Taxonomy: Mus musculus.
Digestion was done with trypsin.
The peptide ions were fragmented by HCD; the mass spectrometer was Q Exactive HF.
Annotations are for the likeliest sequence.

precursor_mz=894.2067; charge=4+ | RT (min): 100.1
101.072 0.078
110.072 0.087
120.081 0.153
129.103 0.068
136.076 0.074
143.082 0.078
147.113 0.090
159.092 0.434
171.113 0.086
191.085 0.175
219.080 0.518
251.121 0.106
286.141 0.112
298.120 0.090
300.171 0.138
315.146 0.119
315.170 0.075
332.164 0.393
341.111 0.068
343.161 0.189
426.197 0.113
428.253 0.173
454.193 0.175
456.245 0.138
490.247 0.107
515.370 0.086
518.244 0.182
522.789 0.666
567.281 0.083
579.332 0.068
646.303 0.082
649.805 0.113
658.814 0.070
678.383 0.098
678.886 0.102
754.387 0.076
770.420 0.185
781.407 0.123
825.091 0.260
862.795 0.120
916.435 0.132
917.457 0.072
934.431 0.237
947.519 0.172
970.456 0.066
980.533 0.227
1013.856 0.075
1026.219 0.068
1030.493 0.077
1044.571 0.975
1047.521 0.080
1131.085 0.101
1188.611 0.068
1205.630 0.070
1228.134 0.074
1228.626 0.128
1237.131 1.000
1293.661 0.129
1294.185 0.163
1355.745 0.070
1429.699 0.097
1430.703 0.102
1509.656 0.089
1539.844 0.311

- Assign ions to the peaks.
  101.072 = imm(Q), 110.072 = imm(H), 129.103 = y1-H2O, 147.113 = y1, 159.092 = imm(W), 171.113 = int(GL), 191.085 = a2, 219.080 = b2, 286.141 = int(DGL), 300.171 = int(LW), 315.146 = int(WQ), 332.164 = b3, 343.161 = int(GDGL), 490.247 = a4, 515.370 = y4, 518.244 = b4, 522.789 = y9++, 579.332 = y10++, 646.303 = b5, 678.383 = y12++, 678.886 = y12++ 13C, 770.420 = y14++, 825.091 = y23+++, 862.795 = y24+++, 947.519 = y8, 970.456 = b9-H2O, 980.533 = y18++, 1044.571 = y9, 1131.085 = y21++, 1188.611 = y22++, 1228.134 = y23-H2O++, 1228.626 = y23-NH3++, 1237.131 = y23++, 1355.745 = y12, 1539.844 = y14

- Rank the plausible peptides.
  {"SMLWQGDGLLPDTAEPHSVPSPTLPSTEDVIRK": "99%"}

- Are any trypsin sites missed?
  Missed sites: 1, after R32.

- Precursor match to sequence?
  Error +4.4 ppm vs. calculated m/z 894.2028.